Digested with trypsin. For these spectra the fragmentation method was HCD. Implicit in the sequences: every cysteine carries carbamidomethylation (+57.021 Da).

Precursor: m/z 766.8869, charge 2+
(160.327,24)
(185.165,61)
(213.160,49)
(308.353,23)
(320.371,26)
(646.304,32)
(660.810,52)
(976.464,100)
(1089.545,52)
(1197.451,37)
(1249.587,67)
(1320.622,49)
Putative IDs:
* VLACISSRPGQCGK, probability 90%
Modified residues: only the fixed ones
Calculated mass: 1531.7599 Da
Bond coverage: 5 of 13
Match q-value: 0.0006
Fragment ions:
(160.327,24) (unassigned)
(185.165,61) (a2)
(213.160,49) (b2)
(308.353,23) (unassigned)
(320.371,26) (unassigned)
(646.304,32) (y6)
(660.810,52) (y12^2+)
(976.464,100) (y9)
(1089.545,52) (y10)
(1197.451,37) (unassigned)
(1249.587,67) (y11)
(1320.622,49) (y12)